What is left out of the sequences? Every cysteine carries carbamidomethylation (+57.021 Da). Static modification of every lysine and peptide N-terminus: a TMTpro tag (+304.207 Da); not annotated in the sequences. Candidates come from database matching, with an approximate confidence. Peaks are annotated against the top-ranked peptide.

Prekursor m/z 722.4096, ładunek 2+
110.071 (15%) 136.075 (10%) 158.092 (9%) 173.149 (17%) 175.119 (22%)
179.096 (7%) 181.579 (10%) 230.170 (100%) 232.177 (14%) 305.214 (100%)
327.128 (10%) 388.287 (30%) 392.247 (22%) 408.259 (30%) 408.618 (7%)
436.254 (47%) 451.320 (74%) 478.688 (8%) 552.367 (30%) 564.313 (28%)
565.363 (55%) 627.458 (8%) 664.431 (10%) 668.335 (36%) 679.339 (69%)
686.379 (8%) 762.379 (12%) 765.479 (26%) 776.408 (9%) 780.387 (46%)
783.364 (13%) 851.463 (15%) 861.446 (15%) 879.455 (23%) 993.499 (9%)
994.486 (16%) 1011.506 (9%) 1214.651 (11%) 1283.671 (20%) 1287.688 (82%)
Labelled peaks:
451.320,y1
565.363,y2
664.431,y3
765.479,y4
436.254,b1
564.313,b2
679.339,b3
780.387,b4
879.455,b5
993.499,b6
762.379,b4-H2O
861.446,b5-H2O
408.259,a1
851.463,a5
305.214,cleaved tag
Matches:
* MQDTVNK (prob. 99%)
Mods: only the fixed ones; Elemental formula: C49[13C]14H108N12[15N]4O19S; Precursor mass error: -0.1 ppm; Cleavages seen: 6 of 6; From protein: CAP-Gly domain-containing linker protein 1 (Clip1, Q922J3); Residues: 827-833; Measured neutral mass: 1442.805 Da

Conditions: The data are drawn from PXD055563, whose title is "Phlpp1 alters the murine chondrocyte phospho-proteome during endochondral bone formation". Sampled organism(s): Mus musculus. The protease here was trypsin. Instrument: Orbitrap Fusion Lumos.